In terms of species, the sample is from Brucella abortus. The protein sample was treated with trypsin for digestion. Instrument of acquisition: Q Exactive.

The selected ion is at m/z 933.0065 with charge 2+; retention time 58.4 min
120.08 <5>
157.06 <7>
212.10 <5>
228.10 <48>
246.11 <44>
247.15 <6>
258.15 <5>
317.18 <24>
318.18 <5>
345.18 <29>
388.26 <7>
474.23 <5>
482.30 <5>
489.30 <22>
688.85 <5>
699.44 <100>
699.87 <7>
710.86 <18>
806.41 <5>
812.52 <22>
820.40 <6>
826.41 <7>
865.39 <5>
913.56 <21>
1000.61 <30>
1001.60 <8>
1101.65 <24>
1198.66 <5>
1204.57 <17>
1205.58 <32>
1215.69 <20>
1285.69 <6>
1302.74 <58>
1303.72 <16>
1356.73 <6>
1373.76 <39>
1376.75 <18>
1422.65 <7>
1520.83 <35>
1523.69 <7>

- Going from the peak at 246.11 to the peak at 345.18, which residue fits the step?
  Observed 99.07, residue mass 99.07, matched to valine (V).

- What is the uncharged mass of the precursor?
  M = (m/z − 1.00728) × 2 = 1863.998 Da.

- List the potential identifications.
  #1 SSAVFASNTSTLPITGLAK (prob. 99%)

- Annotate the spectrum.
  388.26 is y4, 489.30 is y5, 699.44 is y7, 812.52 is y8, 913.56 is y9, 1000.61 is y10, 1101.65 is y11, 1215.69 is y12, 1302.74 is y13, 1373.76 is y14, 1520.83 is y15, 246.11 is b3, 345.18 is b4, 865.39 is b9, 1198.66 is y12-NH3, 1285.69 is y13-NH3, 1356.73 is y14-NH3, 157.06 is b2-H2O, 228.10 is b3-H2O, 474.23 is b5-H2O, 317.18 is a4, 247.15 is internal VF, 258.15 is internal SAV, 318.18 is internal AVF, 482.30 is internal PITGL, 120.08 is Imm-F

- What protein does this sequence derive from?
  enoyl-CoA hydratase (fadB, Q578S1), residues 433 to 451.

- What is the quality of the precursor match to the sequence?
  The m/z should be 933.0044 in theory, so the error is +2.3 ppm.